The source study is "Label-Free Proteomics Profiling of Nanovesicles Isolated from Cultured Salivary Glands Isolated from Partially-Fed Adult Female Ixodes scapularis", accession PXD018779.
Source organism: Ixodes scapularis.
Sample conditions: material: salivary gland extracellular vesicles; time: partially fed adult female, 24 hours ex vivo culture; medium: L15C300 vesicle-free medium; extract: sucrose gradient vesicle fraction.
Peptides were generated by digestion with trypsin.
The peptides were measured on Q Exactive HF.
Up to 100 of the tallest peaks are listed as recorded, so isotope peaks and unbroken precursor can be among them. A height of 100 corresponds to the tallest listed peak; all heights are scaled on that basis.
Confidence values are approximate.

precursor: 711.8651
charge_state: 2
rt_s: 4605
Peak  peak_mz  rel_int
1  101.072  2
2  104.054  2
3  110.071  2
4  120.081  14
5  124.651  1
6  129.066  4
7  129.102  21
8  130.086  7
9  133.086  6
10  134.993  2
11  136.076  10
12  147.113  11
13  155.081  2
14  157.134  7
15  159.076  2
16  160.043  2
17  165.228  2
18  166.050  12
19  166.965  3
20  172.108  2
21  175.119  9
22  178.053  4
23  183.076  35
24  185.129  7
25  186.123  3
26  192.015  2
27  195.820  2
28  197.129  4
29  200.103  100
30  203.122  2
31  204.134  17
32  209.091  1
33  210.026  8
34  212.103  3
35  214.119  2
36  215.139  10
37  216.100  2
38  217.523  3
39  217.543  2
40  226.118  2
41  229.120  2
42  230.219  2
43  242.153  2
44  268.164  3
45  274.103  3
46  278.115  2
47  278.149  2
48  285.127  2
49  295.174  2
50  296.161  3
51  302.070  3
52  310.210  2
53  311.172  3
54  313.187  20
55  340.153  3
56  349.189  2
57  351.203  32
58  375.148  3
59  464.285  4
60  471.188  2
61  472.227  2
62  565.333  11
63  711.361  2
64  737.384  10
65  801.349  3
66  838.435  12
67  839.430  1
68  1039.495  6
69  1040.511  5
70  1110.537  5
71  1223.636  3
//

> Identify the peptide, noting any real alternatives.
AQLASNTGDTIFGK
How sure: 0.99
Alternatives: none in contention

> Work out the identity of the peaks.
m/z 200.103: b2
m/z 183.076: b2-NH3
m/z 351.203: y3
m/z 129.102: y1-H2O
m/z 313.187: b3
m/z 204.134: y2
m/z 120.081: immonium F
m/z 838.435: y8
m/z 147.113: y1
m/z 565.333: y5
m/z 215.139: int. TI
m/z 737.384: y7
m/z 130.086: y1-NH3
m/z 185.129: int. LA
m/z 157.134: int. LA-CO
m/z 1039.495: y10
m/z 1110.537: y11
m/z 464.285: y4
m/z 197.129: int. TI-H2O
m/z 186.123: y2-H2O
m/z 1223.636: y12
m/z 274.103: int. TGD
m/z 375.148: int. TGDT
m/z 296.161: b3-NH3
m/z 172.108: a2
m/z 101.072: immonium Q
m/z 295.174: b3-H2O
m/z 159.076: int. AS

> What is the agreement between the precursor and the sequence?
Calc. m/z 711.8648, error +0.4 ppm.

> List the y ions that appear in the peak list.
y1, y2, y3, y4, y5, y7, y8, y10, y11 and y12.

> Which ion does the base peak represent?
m/z 200.103 is due to b2, that is, the first 2 residues (AQ), charge 1+.